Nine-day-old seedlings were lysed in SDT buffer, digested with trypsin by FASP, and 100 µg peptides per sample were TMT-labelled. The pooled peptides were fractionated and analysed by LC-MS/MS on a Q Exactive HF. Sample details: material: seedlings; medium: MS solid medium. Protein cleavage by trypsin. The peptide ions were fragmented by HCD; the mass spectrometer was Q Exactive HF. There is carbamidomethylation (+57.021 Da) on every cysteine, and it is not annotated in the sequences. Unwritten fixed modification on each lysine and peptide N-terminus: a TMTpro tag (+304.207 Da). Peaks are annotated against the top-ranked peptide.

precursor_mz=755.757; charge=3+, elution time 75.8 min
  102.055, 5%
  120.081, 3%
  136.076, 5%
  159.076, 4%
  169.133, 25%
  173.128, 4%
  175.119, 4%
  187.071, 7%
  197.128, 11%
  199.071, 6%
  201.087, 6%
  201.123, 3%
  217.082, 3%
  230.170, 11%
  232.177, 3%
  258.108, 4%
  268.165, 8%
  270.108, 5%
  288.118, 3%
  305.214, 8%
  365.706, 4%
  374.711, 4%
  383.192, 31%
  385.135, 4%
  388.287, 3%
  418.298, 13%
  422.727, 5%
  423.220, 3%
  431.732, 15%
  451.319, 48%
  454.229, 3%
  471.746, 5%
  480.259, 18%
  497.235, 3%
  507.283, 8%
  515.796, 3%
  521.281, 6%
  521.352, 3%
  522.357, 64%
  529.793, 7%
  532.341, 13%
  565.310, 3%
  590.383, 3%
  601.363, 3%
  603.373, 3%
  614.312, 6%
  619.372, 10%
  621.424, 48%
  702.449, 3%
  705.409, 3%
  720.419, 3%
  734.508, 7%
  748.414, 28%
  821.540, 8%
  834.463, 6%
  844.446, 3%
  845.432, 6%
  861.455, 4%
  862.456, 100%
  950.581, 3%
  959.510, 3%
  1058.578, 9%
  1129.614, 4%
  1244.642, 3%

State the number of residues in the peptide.
16 residues long.

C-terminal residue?
K, that is, lysine.

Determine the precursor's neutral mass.
It is 2264.249 Da, since (m/z − 1.00728) × 3 gives that value.

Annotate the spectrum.
451.32 = y1, 522.36 = y2, 621.42 = y3, 734.51 = y4, 821.54 = y5, 950.58 = y6, 418.30 = b1, 532.34 = b2, 619.37 = b3, 748.41 = b4, 862.46 = b5, 959.51 = b6, 1058.58 = b7, 1129.61 = b8, 1244.64 = b9, 601.36 = b3-H2O, 844.45 = b5-H2O, 845.43 = b5-NH3, 720.42 = a4, 834.46 = a5, 159.08 = internal-AD-CO, 169.13 = internal-PV-CO, 173.13 = internal-SI-CO, 187.07 = internal-AD, 197.13 = internal-PV, 199.07 = internal-SE-H2O, 201.09 = internal-AE, 201.12 = internal-SI, 217.08 = internal-SE, 258.11 = internal-ADA, 268.17 = internal-PVA, 270.11 = internal-AES-H2O, 288.12 = internal-AES, 383.19 = internal-PVAD, 454.23 = internal-PVADA, 102.06 = E immonium, 305.21 = whole tag

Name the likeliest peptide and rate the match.
* LNSENPVADAESIVAK - 99%

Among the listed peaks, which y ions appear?
y1, y2, y3, y4, y5 and y6.

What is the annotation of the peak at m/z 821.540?
Ion y5 is the peak at m/z 821.540: the last 5 residues (SIVAK), charge 1+.

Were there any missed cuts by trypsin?
No.

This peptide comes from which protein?
26S proteasome non-ATPase regulatory subunit 3 homolog A (RPN3A, Q9LNU4), residues 381 to 396; the same sequence is also encoded elsewhere (other genes: 2).